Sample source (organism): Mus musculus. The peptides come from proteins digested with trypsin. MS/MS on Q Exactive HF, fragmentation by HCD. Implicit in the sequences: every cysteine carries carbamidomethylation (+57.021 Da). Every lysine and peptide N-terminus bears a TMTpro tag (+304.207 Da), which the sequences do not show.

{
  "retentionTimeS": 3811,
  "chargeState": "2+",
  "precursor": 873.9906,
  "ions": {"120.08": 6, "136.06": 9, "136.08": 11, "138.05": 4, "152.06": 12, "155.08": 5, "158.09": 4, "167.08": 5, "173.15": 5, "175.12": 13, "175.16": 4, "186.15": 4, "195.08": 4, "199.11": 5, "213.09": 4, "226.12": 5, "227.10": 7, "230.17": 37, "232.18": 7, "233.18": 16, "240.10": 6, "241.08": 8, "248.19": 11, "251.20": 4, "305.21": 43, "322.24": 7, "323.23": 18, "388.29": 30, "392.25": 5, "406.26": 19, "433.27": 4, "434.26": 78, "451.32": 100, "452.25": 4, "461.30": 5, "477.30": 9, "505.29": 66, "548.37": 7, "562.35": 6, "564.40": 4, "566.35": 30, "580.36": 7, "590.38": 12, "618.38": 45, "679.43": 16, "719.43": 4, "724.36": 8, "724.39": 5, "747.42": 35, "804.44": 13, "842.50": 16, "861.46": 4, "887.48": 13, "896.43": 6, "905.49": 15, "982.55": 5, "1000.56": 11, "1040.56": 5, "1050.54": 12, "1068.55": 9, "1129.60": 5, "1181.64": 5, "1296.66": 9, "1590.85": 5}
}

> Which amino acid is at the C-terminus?
That is lysine (K).

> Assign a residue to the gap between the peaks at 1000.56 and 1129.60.
A gap of 129.04 fits glutamate (E), residue mass 129.04.

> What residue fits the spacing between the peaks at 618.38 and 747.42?
The peaks are 129.04 apart, matching glutamate (E) with residue mass 129.04.

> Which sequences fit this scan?
EAIEGTYIDK
Probability correct: 99%

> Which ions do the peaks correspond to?
451.32 y1
566.35 y2
679.43 y3
842.50 y4
1000.56 y6
1129.60 y7
434.26 b1
505.29 b2
618.38 b3
747.42 b4
804.44 b5
905.49 b6
1068.55 b7
1181.64 b8
1296.66 b9
982.55 y6-H2O
887.48 b6-H2O
1050.54 b7-H2O
406.26 a1
477.30 a2
590.38 a3
719.43 a4
1040.56 a7
136.08 immonium Y
305.21 whole tag

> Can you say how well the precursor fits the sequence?
That is an error of -1.7 ppm, since the calculated m/z is 873.9921.